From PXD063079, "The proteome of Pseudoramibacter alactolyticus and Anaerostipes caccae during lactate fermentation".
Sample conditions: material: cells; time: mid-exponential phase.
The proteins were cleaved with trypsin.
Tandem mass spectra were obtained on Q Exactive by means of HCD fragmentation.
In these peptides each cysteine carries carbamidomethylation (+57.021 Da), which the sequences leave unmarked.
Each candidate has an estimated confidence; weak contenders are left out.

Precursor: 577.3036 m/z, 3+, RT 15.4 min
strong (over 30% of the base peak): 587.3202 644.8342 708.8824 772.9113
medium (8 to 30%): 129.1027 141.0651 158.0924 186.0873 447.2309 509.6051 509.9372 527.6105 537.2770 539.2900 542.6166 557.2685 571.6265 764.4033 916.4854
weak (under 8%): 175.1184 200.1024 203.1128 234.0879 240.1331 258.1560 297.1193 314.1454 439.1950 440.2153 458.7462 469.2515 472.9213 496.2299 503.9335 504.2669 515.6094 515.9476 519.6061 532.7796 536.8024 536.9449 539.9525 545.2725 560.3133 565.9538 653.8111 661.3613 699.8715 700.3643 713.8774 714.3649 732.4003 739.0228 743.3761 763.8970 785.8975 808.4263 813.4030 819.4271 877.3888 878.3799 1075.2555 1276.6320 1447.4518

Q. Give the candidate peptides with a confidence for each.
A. NAQKDTRPSATLSNAR
Assignment confidence: near certain

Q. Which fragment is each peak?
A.
158.0924 → a2
175.1184 → y1
186.0873 → b2
200.1024 → int. AQ
258.1560 → int. TR
297.1193 → b3-NH3
314.1454 → b3
447.2309 → y4
458.7462 → y9(2+)
472.9213 → y13(3+)
515.6094 → y14(3+)
515.9476 → y14(3+) 13C
539.2900 → y15(3+)
557.2685 → b5
560.3133 → y5
571.6265 → p-NH3(3+)
587.3202 → y11(2+)
644.8342 → y12(2+)
661.3613 → y6
699.8715 → y13-H2O(2+)
700.3643 → y13-NH3(2+)
708.8824 → y13(2+)
732.4003 → y7
764.4033 → y14-NH3(2+)
772.9113 → y14(2+)
808.4263 → y15(2+)
819.4271 → y8
916.4854 → y9